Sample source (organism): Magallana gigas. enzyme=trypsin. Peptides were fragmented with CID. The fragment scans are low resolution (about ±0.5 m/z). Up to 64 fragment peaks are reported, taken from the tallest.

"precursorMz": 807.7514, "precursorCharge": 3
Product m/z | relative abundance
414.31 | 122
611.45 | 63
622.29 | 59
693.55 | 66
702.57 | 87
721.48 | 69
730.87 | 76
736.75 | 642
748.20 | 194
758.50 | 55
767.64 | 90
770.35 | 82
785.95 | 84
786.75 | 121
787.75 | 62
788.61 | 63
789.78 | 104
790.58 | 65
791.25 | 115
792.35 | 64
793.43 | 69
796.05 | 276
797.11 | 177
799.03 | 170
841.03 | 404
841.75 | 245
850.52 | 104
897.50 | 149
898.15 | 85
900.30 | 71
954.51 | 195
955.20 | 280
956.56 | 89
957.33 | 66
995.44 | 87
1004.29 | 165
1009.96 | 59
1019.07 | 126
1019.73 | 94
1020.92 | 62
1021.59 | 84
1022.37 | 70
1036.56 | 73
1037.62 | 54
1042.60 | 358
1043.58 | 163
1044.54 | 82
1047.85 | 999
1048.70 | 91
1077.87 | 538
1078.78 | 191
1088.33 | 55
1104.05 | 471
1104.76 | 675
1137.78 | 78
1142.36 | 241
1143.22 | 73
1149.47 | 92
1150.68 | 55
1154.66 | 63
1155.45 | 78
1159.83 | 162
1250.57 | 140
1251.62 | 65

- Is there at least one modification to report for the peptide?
  None to report.

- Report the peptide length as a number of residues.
  22 amino acid residues.

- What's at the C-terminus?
  Lysine (K)

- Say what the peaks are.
  y13^2+ = 748.20 | y15^2+ +AD = 841.03 | y16^2+ +I = 897.50 | y17^2+ +N = 954.51 | y18^2+ +E = 1019.07 | y19^2+ +G = 1047.85 | y20^2+ +L = 1104.05 | y20^3+ = 736.75 | y21^2+ +T = 1154.66 | y21^3+ = 770.35 | b12 = 1155.45 | b17^2+ = 900.30 | b18^2+ +L = 956.56 | y18-H2O^2+ = 1009.96 | b6-NH3 = 611.45

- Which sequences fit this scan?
  LTLGENIADNGGLKESWLAYEK
Match confidence: 99%

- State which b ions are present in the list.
  b12, b17 and b18.

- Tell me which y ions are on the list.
  y13, y15, y16, y17, y18, y19, y20 and y21.

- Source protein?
  Membrane metallo-endopeptidase-like 1 (CGI_10019674, K1PMQ8), residues 649 to 670; number of other genes with the same peptide: 2.

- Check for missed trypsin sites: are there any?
  Cleavage was missed after K14, for a total of 1.